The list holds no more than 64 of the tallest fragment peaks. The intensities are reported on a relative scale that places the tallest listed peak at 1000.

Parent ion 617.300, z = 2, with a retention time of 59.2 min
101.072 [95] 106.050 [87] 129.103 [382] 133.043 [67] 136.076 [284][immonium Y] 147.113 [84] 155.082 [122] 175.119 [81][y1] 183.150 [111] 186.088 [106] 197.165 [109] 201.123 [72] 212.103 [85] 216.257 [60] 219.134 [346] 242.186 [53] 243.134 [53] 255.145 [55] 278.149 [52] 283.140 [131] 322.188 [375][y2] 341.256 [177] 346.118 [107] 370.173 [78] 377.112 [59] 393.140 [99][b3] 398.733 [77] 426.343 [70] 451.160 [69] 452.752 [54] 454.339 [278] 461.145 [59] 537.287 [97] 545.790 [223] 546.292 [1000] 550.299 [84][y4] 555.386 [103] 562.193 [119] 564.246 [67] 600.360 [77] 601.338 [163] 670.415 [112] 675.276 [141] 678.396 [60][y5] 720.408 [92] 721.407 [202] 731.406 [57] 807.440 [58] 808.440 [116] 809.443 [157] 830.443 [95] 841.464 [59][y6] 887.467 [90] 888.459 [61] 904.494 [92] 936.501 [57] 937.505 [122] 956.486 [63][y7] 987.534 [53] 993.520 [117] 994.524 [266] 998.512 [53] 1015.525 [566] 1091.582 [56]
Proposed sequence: YNDYKLDFR
Posterior probability: 90%
Competing matches: -
Mods: none | Chemical formula: C57H80N14O17 | Theoretical neutral mass: 1232.5826 Da | Bond coverage: 6 of 8 | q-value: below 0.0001 | Organism: Mus musculus | Measured neutral mass: 1232.585 Da
Further peaks fit a co-eluting peptide: KIVITDC(cam)GQLS, 2+, precursor 617.33. Ions: y1 106.050, y2 219.134, b2 242.186, b3 341.256, b4 454.339, b5 555.386, y5 564.246, b6 670.415, b7 830.443, b8 887.467, b9 1015.525

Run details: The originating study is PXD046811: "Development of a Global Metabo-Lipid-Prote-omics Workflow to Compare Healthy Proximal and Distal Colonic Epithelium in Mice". Organism(s): Mus musculus. Sample conditions: genotype: wild type; health: healthy. Peptides were produced with trypsin as the protease. Setup: Q Exactive HF-X, HCD.